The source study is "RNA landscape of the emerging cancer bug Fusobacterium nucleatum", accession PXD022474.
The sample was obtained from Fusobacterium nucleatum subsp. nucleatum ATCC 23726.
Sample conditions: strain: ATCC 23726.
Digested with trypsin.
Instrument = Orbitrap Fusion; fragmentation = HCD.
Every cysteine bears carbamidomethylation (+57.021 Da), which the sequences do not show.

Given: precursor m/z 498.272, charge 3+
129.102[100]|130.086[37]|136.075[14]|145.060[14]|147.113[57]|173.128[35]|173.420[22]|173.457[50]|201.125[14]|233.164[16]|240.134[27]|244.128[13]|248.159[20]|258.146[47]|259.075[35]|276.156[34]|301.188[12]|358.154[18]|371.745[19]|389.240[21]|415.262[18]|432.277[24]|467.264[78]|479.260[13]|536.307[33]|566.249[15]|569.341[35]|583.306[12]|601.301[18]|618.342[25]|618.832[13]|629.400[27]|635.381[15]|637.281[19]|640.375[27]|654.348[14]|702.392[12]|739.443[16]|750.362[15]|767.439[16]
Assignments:
ion	m/z
y1	147.11
y2	276.16
y3	389.24
y4	536.31
y5	635.38
y10++	618.34
b2	145.06
b3	258.15
b9++	479.26
y1-H2O	129.10
y1-NH3	130.09
b3-H2O	240.13
Match: GSLDKNDKVFIEK
Probability correct: 99%
Mods: none
Formula: C66H109N17O22
Theoretical neutral mass: 1491.7933 Da
Intensity explained: 40%
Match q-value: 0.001
Source protein: Lipoprotein (HMPREF0397_1166, D5RD81)
Position in protein: 281-293
Species: Fusobacterium nucleatum
Observed mass: 1491.794 Da
Stretches of unproven order: G1-S2, D4-K8